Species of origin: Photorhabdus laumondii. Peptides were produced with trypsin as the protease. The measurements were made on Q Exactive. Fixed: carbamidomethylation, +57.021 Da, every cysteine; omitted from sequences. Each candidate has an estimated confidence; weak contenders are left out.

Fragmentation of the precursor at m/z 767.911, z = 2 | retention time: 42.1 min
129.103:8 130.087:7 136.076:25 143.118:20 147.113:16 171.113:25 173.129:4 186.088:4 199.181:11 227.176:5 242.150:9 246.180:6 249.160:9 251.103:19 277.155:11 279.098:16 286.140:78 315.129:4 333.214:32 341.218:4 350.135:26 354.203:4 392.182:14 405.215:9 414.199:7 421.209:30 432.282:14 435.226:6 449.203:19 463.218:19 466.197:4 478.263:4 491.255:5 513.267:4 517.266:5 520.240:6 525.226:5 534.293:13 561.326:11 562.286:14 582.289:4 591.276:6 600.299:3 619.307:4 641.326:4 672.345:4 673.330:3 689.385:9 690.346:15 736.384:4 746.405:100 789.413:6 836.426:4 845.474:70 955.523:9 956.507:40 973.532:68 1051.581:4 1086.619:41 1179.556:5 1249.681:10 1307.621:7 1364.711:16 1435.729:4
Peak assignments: 746.405: y7, 286.140: b3, 845.474: y8, 973.532: y9, 1086.619: y10, 333.214: y3, 421.209: a4, 350.135: internal ADY, 171.113: b2, 136.076: imm(Y), 143.118: a2, 449.203: b4, 251.103: internal DY-CO, 463.218: internal ADYL, 279.098: internal DY, 1364.711: y12, 147.113: y1, 690.346: b6, 562.286: b5, 392.182: internal DYL, 432.282: y4, 534.293: a5, 561.326: y5, 277.155: internal YL, 1249.681: y11, 242.150: internal LQ, 689.385: y6, 249.160: internal YL-CO, 405.215: internal YLQ, 955.523: y9-H2O, 129.103: y1-H2O, 414.199: internal VGQE, 130.087: y1-NH3, 789.413: b7, 246.180: y2, 520.240: internal DYLQ, 315.129: internal GQE, 478.263: y9-H2O^2+, 186.088: internal GQ, 341.218: internal LQV
Matches:
1) VADYLQVGQEVSVK | 0.99
Formula: C68H111N17O23
Matched intensity: 85%
From protein: Polyribonucleotide nucleotidyltransferase (pnp, Q7MYZ0)
Location: 662-675
Species: Photorhabdus laumondii
Order taken from the database: V1-A2